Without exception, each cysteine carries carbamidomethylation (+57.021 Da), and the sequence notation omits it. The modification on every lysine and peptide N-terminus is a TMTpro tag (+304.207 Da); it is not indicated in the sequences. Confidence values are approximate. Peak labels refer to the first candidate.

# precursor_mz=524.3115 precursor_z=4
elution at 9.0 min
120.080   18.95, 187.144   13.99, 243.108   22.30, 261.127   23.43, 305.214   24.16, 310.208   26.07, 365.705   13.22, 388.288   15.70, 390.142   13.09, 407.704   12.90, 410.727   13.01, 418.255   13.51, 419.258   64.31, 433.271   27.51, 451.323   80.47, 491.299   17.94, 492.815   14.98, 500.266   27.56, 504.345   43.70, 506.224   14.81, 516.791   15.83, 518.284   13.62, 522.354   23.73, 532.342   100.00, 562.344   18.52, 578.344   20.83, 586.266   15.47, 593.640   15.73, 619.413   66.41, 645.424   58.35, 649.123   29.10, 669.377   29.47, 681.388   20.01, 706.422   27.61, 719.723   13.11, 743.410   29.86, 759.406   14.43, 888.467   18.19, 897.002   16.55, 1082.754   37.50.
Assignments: y1 (451.323), y2 (522.354), y3 (619.413), y3^2 (310.208), b1 (419.258), b2 (532.342), b3 (645.424), a2 (504.345), NQ internal (243.108), M(ox)L internal (261.127), NQM(ox) internal (390.142), cleaved tag (305.214)
Leading candidate: NLINQM(ox)LTINPAK (99%)
Error: +0.2 ppm
Explained intensity: 50%
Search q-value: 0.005
Order not fixed by the main ion series: N4-N10

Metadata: organism=Homo sapiens. Digestion protease: trypsin. How were the spectra acquired? On Orbitrap Astral, using HCD.